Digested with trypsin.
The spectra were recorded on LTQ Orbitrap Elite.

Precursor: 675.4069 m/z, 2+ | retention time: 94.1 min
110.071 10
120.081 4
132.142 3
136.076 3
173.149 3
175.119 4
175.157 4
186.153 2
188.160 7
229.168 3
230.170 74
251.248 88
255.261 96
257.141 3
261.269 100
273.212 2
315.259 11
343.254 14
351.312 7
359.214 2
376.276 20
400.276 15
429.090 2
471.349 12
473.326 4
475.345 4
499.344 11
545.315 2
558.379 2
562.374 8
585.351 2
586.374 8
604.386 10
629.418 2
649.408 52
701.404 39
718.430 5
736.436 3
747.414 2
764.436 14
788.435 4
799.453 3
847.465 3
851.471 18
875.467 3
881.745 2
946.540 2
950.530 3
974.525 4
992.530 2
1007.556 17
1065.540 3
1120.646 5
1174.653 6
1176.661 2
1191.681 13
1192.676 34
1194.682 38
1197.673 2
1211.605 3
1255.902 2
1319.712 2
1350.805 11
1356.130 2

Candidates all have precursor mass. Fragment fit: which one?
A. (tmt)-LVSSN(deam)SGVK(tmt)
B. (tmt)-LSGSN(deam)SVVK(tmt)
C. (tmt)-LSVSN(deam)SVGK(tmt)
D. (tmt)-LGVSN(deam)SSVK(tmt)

Answer: D
Per candidate, the matched b and y ions number 6 for A, 6 for B, 4 for C and 15 for D.

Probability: 0.99
What each peak is: whole tag at 230.170 | a1 at 315.259 | b1 at 343.254 | y1 at 376.276 | b2 at 400.276 | a3 at 471.349 | y2 at 475.345 | b3 at 499.344 | a4 at 558.379 | y3 at 562.374 | b4 at 586.374 | y4 at 649.408 | b5 at 701.404 | y5-NH3 at 747.414 | y5 at 764.436 | b6 at 788.435 | y6 at 851.471 | b7 at 875.467 | y7 at 950.530 | y8 at 1007.556